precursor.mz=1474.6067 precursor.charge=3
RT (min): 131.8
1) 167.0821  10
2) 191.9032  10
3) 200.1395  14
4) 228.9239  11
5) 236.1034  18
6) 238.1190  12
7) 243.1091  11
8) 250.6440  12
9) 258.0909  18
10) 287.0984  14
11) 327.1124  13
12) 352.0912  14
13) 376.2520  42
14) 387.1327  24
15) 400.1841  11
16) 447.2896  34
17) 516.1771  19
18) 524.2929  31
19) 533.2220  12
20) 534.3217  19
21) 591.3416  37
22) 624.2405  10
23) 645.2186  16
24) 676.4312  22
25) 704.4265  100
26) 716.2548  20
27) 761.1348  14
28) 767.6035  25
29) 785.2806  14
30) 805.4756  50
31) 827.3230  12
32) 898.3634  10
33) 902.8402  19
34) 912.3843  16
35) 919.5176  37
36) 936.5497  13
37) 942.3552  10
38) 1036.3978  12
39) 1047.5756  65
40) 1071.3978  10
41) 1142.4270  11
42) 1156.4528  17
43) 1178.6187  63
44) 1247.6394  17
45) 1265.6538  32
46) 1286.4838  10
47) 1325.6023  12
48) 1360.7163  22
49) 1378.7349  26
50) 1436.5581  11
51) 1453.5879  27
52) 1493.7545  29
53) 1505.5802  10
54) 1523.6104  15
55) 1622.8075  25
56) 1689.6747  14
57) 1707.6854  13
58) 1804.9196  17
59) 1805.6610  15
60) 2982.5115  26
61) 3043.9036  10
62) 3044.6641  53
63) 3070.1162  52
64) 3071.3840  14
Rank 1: [+304.2071]-AASGITNQMSIDELS[+79.9663]PC[+57.0215]EEEAPS[+79.9663]SPAEDEHNQN[+0.9840]GNLD
Probability: 85%
Not ruled out: none in contention
Molecular formula: C166[13C]7H272N46[15N]2O79P2S2
Calculated mass: 4420.7834 Da
Precursor mass error: +3.4 ppm
Intensity explained: 63%
Backbone bonds with an ion: 18 of 36
Neutral mass: 4420.798 Da
Ions assigned:
| m/z | ion |
|---|---|
| 243.11 | NQ internal |
| 258.09 | PC[+57.0215] internal |
| 287.10 | N[+0.9840]GN internal |
| 352.09 | PS[+79.9663]S internal |
| 376.25 | b1 |
| 387.13 | PC[+57.0215]E internal |
| 400.18 | y4-H2O |
| 447.29 | b2 |
| 516.18 | PC[+57.0215]EE internal |
| 533.22 | y5 |
| 534.32 | b3 |
| 591.34 | b4 |
| 645.22 | PC[+57.0215]EEE internal |
| 676.43 | a5 |
| 704.43 | b5 |
| 716.25 | PC[+57.0215]EEEA internal |
| 805.48 | b6 |
| 902.84 | y16++ |
| 912.38 | y8 |
| 919.52 | b7 |
| 1047.58 | b8 |
| 1156.45 | y10 |
| 1178.62 | b9 |
| 1247.64 | b10-H2O |
| 1265.65 | b10 |
| 1360.72 | b11-H2O |
| 1378.73 | b11 |
| 1436.56 | y13-NH3 |
| 1453.59 | y13 |
| 1493.75 | b12 |
| 1622.81 | b13 |
| 1804.92 | b15-H3PO4 |

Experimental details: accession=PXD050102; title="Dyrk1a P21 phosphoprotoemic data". Species of origin: Mus musculus. Sample conditions: material: whole brain; time: postnatal day 21; extract: phosphopeptide immunoaffinity enrichment. The sample was digested using trypsin. Run on Orbitrap Fusion, fragmented with HCD.